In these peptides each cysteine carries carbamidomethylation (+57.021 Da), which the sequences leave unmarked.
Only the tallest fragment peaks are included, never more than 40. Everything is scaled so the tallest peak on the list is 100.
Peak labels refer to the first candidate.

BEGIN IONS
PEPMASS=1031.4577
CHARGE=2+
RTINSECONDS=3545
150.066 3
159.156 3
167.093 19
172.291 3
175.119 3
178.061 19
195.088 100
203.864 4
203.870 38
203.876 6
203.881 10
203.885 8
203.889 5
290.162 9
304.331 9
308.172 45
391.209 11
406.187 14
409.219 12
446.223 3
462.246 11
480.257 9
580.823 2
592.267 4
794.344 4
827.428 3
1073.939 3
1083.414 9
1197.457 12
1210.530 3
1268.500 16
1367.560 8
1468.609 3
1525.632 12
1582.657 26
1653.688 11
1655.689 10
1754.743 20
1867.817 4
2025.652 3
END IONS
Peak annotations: 167.093 [a2], 175.119 [y1], 195.088 [b2], 290.162 [b3-H2O], 308.172 [b3], 391.209 [b4-H2O], 406.187 [y3], 409.219 [b4], 462.246 [b5-H2O], 480.257 [b5], 592.267 [y4], 794.344 [y6], 1083.414 [y8], 1197.457 [y9], 1268.500 [y10], 1367.560 [y11], 1468.609 [y12], 1525.632 [y13], 1582.657 [y14], 1653.688 [y15], 1754.743 [y16], 1867.817 [y17]
Best candidate: GHLTAGGTVANCEAMWCAR - 0.99
Modifications: only the fixed ones; Molecular formula: C84H132N28O27S3; Precursor error: +1.4 ppm; Precursor neutral mass: 2060.901 Da; Order taken from the database: G1-H2, C12-E13, A14-M15, C17-A18

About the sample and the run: For digestion, trypsin was used. The instrument was Q Exactive.